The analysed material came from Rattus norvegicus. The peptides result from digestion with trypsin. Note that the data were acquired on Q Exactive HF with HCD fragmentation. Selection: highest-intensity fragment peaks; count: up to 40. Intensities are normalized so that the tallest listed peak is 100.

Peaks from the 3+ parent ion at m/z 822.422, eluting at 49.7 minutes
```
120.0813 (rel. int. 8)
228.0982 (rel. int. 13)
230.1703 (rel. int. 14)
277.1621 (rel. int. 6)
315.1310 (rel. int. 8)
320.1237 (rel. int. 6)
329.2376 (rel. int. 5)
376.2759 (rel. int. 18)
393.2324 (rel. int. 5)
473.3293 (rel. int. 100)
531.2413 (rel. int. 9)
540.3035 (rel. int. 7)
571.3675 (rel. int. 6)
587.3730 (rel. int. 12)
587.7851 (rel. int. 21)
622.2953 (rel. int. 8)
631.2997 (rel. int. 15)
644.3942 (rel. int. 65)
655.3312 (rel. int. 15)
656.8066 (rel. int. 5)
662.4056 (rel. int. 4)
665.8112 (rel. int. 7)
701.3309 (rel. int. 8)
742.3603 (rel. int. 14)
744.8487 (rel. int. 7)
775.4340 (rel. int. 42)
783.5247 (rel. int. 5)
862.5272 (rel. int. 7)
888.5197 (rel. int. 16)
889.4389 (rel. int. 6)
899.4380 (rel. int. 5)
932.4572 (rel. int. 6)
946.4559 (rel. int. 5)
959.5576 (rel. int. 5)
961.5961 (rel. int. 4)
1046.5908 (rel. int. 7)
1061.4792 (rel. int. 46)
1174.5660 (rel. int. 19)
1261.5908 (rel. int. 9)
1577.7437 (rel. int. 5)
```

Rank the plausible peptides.
[TMT6plex]-YFDSFGDLSSASAIMGNPK[TMT6plex]
Conf.: very high, 99%

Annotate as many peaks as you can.
473.3293 is y2; 644.3942 is y4; 1061.4792 is b7; 775.4340 is y5; 1174.5660 is b8; 376.2759 is y1; 888.5197 is y6; 655.3312 is b3; 742.3603 is b4; 230.1703 is intact tag; 587.3730 is y3; 1261.5908 is b9; 120.0813 is imm. F; 1046.5908 is y8; 540.3035 is b2; 320.1237 is int FGD; 889.4389 is b5; 946.4559 is b6; 393.2324 is b1; 1577.7437 is b13; 959.5576 is y7

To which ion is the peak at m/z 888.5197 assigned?
The annotation at m/z 888.5197 is y6, which stands for the last 6 residues (IMGNPK), charge 1+.

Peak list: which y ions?
y1, y2, y3, y4, y5, y6, y7 and y8.

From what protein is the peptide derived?
Hemoglobin subunit beta-1 (Hbb, P02091), residues 42 to 60; it is shared, with other genes numbering 1.

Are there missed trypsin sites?
None present.